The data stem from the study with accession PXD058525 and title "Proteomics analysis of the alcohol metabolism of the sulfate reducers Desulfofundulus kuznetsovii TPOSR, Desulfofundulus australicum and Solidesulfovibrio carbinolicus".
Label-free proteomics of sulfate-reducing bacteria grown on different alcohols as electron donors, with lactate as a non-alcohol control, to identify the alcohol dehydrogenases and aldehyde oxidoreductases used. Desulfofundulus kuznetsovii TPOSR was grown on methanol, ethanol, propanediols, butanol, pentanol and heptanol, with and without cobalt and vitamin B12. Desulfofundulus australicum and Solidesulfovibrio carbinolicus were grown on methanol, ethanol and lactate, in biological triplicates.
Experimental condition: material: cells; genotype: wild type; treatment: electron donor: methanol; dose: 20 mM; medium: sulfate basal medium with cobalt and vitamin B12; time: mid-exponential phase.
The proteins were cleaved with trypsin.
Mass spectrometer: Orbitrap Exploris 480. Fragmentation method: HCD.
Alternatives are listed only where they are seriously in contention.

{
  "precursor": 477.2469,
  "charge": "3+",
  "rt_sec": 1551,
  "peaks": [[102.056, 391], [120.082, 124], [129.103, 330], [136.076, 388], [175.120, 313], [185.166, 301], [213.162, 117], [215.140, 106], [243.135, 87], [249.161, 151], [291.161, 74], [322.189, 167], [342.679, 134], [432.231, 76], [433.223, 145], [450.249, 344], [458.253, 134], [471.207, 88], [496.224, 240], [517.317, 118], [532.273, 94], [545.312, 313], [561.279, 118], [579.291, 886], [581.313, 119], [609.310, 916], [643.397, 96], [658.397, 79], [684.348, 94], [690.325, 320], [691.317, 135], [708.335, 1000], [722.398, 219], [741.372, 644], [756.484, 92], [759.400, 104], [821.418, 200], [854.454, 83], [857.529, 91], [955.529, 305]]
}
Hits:
1. KM[Oxidation]YGILEEQFR, almost certain
Molecular formula: C64H100N16O19S
Calculated monoisotopic mass: 1428.7071 Da
Explained intensity: 66%
Cleavages seen: 7 of 10
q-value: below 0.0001
Stretches of unproven order: K1-G4
Fragment assignments: y1 175.120; y2 322.189; y3 450.249; y4 579.291; y5 708.335; y6 821.418; b4 496.224; b5 609.310; b6 722.398; y3-NH3 433.223; y4-H2O 561.279; y5-H2O 690.325; b5-CH4SO 545.312; b6-CH4SO 658.397; a5 581.313; int. LE-CO 215.140; int. LE 243.135; imm E 102.056; imm F 120.082; imm Y 136.076